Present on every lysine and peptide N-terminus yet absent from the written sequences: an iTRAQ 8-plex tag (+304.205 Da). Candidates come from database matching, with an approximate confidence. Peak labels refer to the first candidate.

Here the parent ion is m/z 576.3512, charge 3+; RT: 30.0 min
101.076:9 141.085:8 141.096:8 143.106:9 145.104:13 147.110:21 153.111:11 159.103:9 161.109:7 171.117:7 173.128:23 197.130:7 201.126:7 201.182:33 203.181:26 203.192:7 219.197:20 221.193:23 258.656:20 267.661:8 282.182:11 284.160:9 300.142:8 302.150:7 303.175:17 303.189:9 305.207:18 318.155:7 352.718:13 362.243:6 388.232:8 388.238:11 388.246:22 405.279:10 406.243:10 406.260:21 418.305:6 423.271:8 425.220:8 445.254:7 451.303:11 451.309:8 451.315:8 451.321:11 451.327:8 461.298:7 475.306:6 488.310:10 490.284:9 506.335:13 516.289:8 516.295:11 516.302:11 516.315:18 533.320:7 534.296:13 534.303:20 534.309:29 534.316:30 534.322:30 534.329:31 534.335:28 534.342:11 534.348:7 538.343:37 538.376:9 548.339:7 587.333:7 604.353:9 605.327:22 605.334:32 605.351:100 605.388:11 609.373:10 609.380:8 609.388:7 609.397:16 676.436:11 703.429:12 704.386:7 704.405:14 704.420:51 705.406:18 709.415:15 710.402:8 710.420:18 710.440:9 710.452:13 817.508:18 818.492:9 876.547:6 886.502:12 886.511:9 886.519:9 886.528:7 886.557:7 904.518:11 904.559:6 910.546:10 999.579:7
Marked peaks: 451.321 is y1 +K, 538.343 is y2 +S, 609.388 is y3 +A, 305.207 is y3(2+), 710.440 is y4 +T, 910.546 is y6 +SL, 406.260 is b1 +T, 534.316 is b2 +Q, 605.351 is b3 +A, 704.420 is b4 +V, 817.508 is b5 +L, 904.559 is b6 +S, 516.315 is b2-H2O, 587.333 is b3-H2O, 886.528 is b6-H2O, 999.579 is b7-H2O, 506.335 is a2, 676.436 is a4, 876.547 is a6
Possible identities:
* TQAVLSLTASK (near certain)
Calculated mass: 1726.0450 Da; Precursor mass error: -7.7 ppm; Explained intensity: 28%; Bonds covered: 10 of 10; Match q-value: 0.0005; Order taken from the database: none

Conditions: Sample source (organism): Thermococcus eurythermalis. Experimental condition: strain: A501; material: cells; medium: Thermococcales rich medium; time: mid-exponential phase; mixed conditions: pH 4, pH 7 (control), pH 9; genome: CP008887-CP008888. Digestion protease: trypsin. The measurements were made on TripleTOF 5600.